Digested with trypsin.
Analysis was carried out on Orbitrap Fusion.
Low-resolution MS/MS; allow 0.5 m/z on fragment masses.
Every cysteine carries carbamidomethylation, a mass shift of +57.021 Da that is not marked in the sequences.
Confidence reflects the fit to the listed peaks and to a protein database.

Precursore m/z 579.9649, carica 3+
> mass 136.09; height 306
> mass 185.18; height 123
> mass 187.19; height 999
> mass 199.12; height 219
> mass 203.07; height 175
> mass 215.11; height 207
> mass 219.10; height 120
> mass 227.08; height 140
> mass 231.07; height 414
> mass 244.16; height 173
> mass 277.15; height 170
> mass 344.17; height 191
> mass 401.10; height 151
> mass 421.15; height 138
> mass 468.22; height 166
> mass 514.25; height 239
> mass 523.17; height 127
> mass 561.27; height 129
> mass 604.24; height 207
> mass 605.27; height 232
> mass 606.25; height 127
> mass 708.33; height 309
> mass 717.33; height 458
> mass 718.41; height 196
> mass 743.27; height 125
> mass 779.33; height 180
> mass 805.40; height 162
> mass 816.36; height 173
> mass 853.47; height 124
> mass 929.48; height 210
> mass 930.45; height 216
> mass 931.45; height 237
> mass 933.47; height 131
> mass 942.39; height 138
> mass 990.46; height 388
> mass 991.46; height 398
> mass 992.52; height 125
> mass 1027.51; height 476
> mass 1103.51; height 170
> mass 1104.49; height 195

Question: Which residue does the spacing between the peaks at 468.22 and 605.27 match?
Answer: The match is histidine (H): gap 137.05, residue mass 137.06.

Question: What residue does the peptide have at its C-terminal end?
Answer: It is lysine (K).

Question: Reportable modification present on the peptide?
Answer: No.

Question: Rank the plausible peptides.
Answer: TLSGFELGGASLHGYTK
Chance of being right: 0.99

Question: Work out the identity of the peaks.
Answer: 468.22 = y4+; 605.27 = y5+; 990.46 = y10+; 1103.51 = y11+; 215.11 = b2+; 231.07 = y2-NH3+; 187.19 = a2+; 805.40 = y7+ or b8+; 933.47 = y9+ or b10+; 136.09 = immonium Y

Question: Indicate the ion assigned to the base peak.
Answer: m/z 187.19 is labelled a2+, which refers to the first 2 residues (TL), charge 1+, minus CO.

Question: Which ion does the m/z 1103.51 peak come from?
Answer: You are looking at y11+ at m/z 1103.51, which corresponds to the last 11 residues (LGGASLHGYTK), charge 1+.

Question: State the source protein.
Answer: ABC transporter related (Tery_1362, Q116A0), residues 366 to 382.

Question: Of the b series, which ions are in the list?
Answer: b2.